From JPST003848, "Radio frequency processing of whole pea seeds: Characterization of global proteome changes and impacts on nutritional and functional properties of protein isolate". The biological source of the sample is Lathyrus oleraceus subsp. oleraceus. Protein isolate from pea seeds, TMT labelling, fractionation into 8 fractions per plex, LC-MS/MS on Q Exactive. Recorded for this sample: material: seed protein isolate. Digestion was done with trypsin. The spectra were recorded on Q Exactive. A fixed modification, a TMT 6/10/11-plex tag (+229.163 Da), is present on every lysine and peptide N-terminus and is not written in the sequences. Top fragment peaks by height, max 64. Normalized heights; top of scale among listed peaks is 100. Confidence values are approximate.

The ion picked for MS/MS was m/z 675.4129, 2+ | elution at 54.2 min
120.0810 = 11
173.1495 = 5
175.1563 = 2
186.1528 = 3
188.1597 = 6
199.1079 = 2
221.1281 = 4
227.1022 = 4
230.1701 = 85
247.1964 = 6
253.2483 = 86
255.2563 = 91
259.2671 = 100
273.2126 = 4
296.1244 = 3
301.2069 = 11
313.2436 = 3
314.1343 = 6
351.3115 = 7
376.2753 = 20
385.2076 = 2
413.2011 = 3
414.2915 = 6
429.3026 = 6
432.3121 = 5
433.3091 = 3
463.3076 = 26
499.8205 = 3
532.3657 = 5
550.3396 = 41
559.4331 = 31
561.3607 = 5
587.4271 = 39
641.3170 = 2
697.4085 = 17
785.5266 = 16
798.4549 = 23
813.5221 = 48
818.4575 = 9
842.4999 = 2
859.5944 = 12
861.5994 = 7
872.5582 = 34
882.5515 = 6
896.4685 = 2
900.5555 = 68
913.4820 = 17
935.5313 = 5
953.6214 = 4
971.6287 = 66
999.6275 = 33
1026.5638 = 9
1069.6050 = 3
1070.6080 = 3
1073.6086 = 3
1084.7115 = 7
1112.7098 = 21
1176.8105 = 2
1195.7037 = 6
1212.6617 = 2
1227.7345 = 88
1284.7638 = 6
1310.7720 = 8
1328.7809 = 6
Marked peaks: 376.2753 is y1, 532.3657 is y3, 301.2069 is b1, 414.2915 is b2, 561.3607 is b3, 818.4575 is b6, 273.2126 is a1, 120.0810 is imm(F), 230.1701 is intact tag
Possible sequences:
1. AIFAADVGK (0.60)
2. another sequence or form (0.40)
Precursor neutral mass: 1348.811 Da